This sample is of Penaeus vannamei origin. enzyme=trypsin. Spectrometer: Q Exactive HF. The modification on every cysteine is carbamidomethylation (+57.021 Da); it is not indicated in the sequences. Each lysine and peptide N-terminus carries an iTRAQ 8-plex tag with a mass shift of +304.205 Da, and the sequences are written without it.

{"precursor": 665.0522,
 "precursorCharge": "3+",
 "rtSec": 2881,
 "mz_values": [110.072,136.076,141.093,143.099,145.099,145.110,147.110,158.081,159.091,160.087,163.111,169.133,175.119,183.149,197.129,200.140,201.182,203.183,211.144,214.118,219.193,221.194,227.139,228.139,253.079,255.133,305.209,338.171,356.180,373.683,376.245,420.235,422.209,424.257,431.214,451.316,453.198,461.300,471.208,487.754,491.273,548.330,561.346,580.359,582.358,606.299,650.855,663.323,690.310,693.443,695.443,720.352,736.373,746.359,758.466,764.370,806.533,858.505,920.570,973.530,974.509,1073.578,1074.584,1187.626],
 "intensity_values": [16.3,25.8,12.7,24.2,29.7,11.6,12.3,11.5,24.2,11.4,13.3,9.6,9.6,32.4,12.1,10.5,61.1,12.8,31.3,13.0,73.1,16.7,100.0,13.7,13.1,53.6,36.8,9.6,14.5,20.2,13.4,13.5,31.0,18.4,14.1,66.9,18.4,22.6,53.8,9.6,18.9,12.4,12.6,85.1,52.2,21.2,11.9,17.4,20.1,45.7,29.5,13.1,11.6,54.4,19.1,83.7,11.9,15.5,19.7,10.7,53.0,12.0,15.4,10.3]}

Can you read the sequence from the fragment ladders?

Precursor record: m/z 665.0522 | charge 3+ | neutral mass 1992.135 Da.

From the C-terminus, the y series, with water plus one proton (19.018) as its origin:
y2 580.359: +561.341 = a gap consistent with E + K(+304.21)
y3 693.443: +113.084 = L/I
y4 806.533: +113.090 = L/I
y5 920.570: +114.037 = N
MH+ - last y ion: 1072.57 = an open gap

Starting from a proton (1.007), the b series reads from the N-terminus:
b1 376.245: +375.238 = A with the terminal +304.21
b2 491.273: +115.028 = D
b3 606.299: +115.026 = D
b4 663.323: +57.024 = G
b5 764.370: +101.047 = T
b7 974.509: +210.139 = a gap consistent with L/I + P
b8 1073.578: +99.069 = V
b9 1187.626: +114.048 = N

These singly charged ions give only part of the sequence: ADDGT<gap 210.139>VNLL<gap 561.341>. L stands for leucine or isoleucine, which have the same mass.

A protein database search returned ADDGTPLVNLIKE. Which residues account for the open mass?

Gap 210.139 -> PL (210.137)
Gap 561.341 -> K(+304.21)E (561.343)
The whole peptide comes to 1992.135 Da, against 1992.135 measured.

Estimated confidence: 99%
Labelled peaks: 305.209 is cleaved tag; 376.245 is b1; 424.257 is int. PLVN; 491.273 is b2; 580.359 is y2; 606.299 is b3; 663.323 is b4; 693.443 is y3; 736.373 is a5; 746.359 is b5-H2O; 764.370 is b5; 806.533 is y4; 920.570 is y5; 974.509 is b7; 1073.578 is b8; 1074.584 is b8 isotope; 1187.626 is b9